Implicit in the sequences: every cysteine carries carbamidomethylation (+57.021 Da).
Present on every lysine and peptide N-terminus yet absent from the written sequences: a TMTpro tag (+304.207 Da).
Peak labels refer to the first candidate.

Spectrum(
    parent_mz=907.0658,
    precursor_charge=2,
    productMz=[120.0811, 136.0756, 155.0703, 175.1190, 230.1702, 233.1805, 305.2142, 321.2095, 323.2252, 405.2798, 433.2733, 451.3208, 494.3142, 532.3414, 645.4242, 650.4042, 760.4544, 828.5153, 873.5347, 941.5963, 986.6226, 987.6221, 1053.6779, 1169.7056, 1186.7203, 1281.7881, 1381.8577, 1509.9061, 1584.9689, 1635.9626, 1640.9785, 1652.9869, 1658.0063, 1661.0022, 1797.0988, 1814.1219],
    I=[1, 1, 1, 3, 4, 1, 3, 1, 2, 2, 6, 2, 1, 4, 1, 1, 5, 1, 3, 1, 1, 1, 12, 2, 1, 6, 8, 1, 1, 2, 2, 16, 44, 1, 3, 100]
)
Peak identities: 175.1190 (y1) | 305.2142 (whole tag) | 405.2798 (a1) | 433.2733 (b1) | 532.3414 (b2) | 645.4242 (b3) | 760.4544 (b4) | 873.5347 (b5) | 986.6226 (b6) | 987.6221 (b6 isotope) | 1053.6779 (y9) | 1281.7881 (y11)
First choice: QVLDLLAQLVQLR
How sure: almost certain, 99%
Modifications: only the fixed ones
Chemical formula: C76[13C]7H146N20[15N]2O22
Monoisotopic mass: 1812.1158 Da
Bonds covered: 7 of 12
From protein: Huntingtin (HTT, A0A9F5J5A1)
Position in protein: 1321-1333
Precursor neutral mass: 1812.117 Da
Order taken from the database: A7-L12

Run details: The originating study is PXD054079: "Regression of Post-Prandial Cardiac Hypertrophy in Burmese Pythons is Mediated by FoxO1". Organism(s): Python bivittatus. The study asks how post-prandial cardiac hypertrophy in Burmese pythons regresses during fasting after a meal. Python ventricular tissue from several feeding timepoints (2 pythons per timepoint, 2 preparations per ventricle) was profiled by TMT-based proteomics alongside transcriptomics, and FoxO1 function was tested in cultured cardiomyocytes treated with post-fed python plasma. Experimental condition: material: heart ventricle tissue; mixed: pooled feeding timepoints (TMT multiplex). The protease here was trypsin. MS used: Q Exactive HF-X. Where isotope peaks gave a fragment's charge, it was converted to its singly charged m/z.